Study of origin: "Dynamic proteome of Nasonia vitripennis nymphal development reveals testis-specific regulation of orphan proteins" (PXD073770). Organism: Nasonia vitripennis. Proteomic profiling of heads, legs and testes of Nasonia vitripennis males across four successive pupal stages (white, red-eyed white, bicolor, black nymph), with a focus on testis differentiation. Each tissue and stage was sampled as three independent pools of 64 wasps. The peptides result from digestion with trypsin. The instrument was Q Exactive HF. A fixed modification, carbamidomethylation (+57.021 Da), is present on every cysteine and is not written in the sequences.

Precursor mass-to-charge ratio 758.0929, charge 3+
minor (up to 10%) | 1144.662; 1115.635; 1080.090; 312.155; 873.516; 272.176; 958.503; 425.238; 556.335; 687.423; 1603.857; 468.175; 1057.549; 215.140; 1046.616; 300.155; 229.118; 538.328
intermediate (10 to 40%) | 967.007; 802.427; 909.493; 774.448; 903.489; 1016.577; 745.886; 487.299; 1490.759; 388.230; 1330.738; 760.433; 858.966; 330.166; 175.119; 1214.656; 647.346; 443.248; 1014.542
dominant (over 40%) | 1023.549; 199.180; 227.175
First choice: LILDTILCGEKLESSIVGGVR
Chance of being right: 99%
Modifications: only the fixed ones
Chemical formula: C99H174N26O32S
Error: +2.7 ppm
Bond coverage: 15 of 20
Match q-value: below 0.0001
Fragment ions: 175.119 y1, 199.180 a2, 215.140 int(TI), 227.175 b2, 229.118 int(LD), 312.155 int(LDT-H2O), 330.166 int(LDT), 388.230 y4, 443.248 int(ILDT), 487.299 y5, 538.328 b5-H2O, 556.335 b5, 745.886 y14++, 774.448 y8, 802.427 y15++, 858.966 y16++, 903.489 y9, 909.493 y17++, 967.007 y18++, 1014.542 y19-H2O++, 1016.577 y10, 1023.549 y19++, 1080.090 y20++, 1144.662 y11, 1330.738 y13, 1490.759 y14, 1603.857 y15
Likely co-fragmented peptide: GELVELLISSNIAR, 2+, precursor 757.43. Ions: 300.155 b3, 647.346 y6, 760.433 y7, 873.516 y8, 1115.635 y10